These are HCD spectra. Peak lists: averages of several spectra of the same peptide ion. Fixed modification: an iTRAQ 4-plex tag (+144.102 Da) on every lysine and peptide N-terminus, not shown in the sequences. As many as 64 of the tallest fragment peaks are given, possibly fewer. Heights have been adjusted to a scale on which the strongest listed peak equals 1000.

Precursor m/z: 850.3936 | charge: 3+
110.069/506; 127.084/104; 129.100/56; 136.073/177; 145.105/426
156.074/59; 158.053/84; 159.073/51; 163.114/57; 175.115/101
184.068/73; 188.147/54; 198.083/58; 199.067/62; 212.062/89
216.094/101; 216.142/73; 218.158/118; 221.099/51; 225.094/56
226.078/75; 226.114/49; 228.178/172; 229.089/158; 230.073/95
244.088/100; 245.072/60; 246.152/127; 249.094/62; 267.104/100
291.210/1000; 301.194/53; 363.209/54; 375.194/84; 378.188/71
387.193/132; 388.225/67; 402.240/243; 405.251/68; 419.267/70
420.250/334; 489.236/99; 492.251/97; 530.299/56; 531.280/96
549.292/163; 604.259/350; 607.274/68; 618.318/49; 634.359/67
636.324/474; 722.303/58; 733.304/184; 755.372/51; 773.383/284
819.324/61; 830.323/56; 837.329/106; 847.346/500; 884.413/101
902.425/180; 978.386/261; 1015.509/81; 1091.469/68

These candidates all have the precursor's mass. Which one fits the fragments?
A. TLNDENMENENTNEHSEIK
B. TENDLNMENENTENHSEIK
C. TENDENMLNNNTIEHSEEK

It is C, TENDENMLNNNTIEHSEEK. Ion types: b and y; matched: 3 for A, 6 for B and 16 for C.

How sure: near certain, 99%
Interpreted peaks: 110.069 is Imm-H, 145.105 is intact tag, 198.083 is internal NT-H2O, 216.094 is internal NT, 218.158 is a1, 225.094 is internal HS, 226.078 is internal EN-H2O, 229.089 is internal NN, 230.073 is internal ND, 244.088 is internal EN, 245.072 is internal DE, 246.152 is b1, 249.094 is internal EH-H2O, 267.104 is internal EH, 291.210 is y1, 375.194 is b2, 378.188 is y5-H2O(2+), 387.193 is y5(2+), 402.240 is y2-H2O, 420.250 is y2, 489.236 is b3, 531.280 is y3-H2O, 549.292 is y3, 604.259 is b4, 607.274 is y9-NH3(2+), 618.318 is y4-H2O, 636.324 is y4, 733.304 is b5, 755.372 is y5-H2O, 773.383 is y5, 830.323 is b6-NH3, 847.346 is b6, 884.413 is y6-H2O, 902.425 is y6, 978.386 is b7, 1015.509 is y7, 1091.469 is b8